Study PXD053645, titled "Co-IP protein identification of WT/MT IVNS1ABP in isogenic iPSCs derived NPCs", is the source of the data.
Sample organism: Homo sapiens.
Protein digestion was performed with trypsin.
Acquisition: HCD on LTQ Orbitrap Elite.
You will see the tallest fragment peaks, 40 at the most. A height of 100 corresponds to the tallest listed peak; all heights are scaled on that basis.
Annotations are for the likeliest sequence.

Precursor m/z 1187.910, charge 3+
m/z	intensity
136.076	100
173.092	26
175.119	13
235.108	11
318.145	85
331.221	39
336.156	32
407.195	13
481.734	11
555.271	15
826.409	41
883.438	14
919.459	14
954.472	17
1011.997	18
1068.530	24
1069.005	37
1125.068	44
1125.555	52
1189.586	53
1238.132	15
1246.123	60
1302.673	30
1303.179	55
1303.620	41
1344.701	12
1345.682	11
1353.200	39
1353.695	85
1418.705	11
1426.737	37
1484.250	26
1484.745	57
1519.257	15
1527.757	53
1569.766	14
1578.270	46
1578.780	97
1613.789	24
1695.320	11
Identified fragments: 136.076 Imm-Y; 1578.780 y27^2 M+1; 318.145 b3-H2O; 1353.695 y23^2 M+1; 1246.123 y21^2; 1484.745 y25^2 M+1; 1303.179 y22^2 M+1; 1527.757 y26^2; 1189.586 y20^2; 1578.270 y27^2; 1125.068 y19^2; 826.409 y13^2; 1353.200 y23^2; 331.221 y2; 1426.737 b13; 336.156 b3; 1302.673 y22^2; 1484.250 y25^2; 173.092 b2; 1613.789 y28^2; 1068.530 y18^2; 954.472 y16^2; 1519.257 y26-NH3^2; 555.271 y8^2; 883.438 y14^2; 1569.766 y27-NH3^2; 407.195 b4; 175.119 y1; 1344.701 y23-NH3^2; 235.108 int(YA); 1695.320 y29^2; 481.734 y7^2
Putative peptide: ATYATSDFTLLELNNAANPAFNLFWAGW[Oxidation]DRR
How sure: 0.35
Lower-ranked matches: ATYATSDFTLLELNNAANPAFNLFW[Oxidation]AGWDRR (0.35)